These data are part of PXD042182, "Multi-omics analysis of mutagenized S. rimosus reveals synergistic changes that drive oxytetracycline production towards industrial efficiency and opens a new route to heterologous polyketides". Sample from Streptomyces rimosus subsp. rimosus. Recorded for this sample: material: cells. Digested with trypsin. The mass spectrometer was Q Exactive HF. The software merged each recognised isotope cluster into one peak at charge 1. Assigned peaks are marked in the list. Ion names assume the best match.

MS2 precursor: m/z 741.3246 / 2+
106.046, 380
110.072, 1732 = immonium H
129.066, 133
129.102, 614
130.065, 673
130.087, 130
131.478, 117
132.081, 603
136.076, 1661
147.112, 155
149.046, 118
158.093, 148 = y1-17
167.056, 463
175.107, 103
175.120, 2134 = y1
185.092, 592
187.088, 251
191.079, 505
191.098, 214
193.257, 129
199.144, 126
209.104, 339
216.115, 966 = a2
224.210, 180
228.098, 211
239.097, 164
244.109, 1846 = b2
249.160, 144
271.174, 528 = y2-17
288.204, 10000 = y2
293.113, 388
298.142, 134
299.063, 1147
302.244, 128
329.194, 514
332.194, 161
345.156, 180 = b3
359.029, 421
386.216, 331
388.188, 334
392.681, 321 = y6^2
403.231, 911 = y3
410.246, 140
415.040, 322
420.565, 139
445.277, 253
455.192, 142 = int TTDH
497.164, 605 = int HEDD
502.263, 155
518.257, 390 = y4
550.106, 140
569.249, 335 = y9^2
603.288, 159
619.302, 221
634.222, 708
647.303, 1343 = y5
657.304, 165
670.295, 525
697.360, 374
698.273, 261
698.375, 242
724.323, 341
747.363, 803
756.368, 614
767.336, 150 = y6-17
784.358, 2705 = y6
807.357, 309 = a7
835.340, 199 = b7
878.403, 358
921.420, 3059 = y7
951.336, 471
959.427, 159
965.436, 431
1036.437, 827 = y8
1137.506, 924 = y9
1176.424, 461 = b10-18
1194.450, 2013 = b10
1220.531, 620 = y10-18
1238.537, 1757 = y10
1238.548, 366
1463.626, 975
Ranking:
  GWTTDHHEDDLR (firm)
Calculated mass: 1480.6331 Da | Precursor mass error: +1.0 ppm | Share of listed intensity explained: 64% | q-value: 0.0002 | From protein: L,D-TPase catalytic domain-containing protein (SRIMR7_04550, A0ABY3YTW7) | Measured neutral mass: 1480.635 Da | Order not shown by the fragments: G1-W2